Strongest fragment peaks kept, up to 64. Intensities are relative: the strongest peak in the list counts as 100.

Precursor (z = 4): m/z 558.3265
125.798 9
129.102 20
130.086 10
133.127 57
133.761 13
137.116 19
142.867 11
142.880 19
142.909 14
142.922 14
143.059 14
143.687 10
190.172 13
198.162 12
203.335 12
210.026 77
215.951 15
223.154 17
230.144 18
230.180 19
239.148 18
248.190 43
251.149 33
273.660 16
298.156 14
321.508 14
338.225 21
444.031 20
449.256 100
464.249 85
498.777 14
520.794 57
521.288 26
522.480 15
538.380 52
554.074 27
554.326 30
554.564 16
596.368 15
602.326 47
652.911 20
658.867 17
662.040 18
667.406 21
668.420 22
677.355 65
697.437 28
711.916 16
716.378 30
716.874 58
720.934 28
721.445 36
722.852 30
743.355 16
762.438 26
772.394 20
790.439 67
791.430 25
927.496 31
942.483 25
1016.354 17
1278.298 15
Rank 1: R(+6)TGQPMIHIYLDK(+4)ETGK(+4)PK(+4) - almost certain, 99%
Elemental formula: C92[13C]6H150[2H]12N28O28S
Mass error: -0.9 ppm
Bond coverage: 11 of 18
Protein: RNA-binding protein EWS (EWSR1, Q01844)
Location: 392-410
Protein's organism: Homo sapiens
Observed mass: 2229.277 Da
Residues the ladder does not order: R1-Q4, K13-E14, T15-K17, P18-K19
Peak assignments: {"y(2)": 248.190, "y(5)": 538.380, "y(12)++": 720.934, "b(4)": 449.256, "b(5)++": 273.660, "b(6)": 677.355, "b(7)": 790.439, "b(8)": 927.496, "b(8)++": 464.249, "b(9)++": 520.794, "b(10)++": 602.326, "b(11)++": 658.867, "b(12)++": 716.378, "y(1)-H2O": 133.127, "y(2)-H2O": 230.180, "a(7)": 762.438, "precursor-NH3++++": 554.074, "internal IH": 251.149, "precursor-NH3++++ M+1": 554.326}

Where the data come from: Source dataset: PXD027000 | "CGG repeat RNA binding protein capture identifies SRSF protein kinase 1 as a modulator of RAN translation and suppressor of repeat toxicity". The analysed material came from Homo sapiens. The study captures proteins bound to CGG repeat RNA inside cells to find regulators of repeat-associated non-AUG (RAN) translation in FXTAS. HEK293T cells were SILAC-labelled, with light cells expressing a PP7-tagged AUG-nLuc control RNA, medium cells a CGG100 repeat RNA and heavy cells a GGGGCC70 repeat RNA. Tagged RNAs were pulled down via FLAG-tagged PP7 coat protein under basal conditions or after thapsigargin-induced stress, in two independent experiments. Recorded for this sample: strain: HEK293T; material: cells; extract: FLAG pull-down of PP7-tagged RNA. Protease for the digest: trypsin. Run on Orbitrap Fusion, fragmented with HCD.